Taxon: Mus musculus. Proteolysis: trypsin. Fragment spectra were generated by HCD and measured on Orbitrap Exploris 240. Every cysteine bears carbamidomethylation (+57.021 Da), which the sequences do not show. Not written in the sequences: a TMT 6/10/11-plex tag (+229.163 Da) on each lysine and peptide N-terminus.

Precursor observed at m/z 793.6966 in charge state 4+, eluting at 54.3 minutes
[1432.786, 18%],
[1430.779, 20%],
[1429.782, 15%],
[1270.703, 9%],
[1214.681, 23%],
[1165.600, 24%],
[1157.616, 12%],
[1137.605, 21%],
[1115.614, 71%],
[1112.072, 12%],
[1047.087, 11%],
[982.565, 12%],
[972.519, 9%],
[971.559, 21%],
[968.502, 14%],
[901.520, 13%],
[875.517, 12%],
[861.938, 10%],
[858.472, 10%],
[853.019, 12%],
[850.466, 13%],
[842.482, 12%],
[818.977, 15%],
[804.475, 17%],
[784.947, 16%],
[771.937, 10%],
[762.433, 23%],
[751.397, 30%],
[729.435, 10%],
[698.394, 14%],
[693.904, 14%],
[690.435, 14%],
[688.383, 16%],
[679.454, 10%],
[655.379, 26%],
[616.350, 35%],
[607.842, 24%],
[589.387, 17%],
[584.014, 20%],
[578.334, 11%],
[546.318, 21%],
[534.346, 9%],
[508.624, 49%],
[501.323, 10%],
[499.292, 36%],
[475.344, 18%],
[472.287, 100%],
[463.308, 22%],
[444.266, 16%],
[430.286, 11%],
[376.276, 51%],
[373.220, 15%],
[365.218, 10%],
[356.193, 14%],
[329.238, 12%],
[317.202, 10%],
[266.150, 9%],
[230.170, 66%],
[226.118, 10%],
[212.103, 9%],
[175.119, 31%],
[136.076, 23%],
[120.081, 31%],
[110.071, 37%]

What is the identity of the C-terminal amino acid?
K (lysine).

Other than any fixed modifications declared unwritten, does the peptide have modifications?
No, there is none to report.

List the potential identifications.
1) VGIQTDEKGHILVDEFQNTNVK	99%

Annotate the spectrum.
imm. H: 110.07
imm. F: 120.08
intact tag: 230.17
b1: 329.24
y1: 376.28
y2: 475.34
b10^3: 508.62
b11^3: 546.32
b12^3: 584.01
y3: 589.39
b14^3: 655.38
y4: 690.44
b9^2: 693.90
b15^3: 698.39
b10^2: 762.43
y5: 804.48
b11^2: 818.98
b12^2: 875.52
b7: 972.52
b14^2: 982.57
b15^2: 1047.09

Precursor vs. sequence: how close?
Using the theoretical m/z of 793.6959, one obtains an error of +0.9 ppm.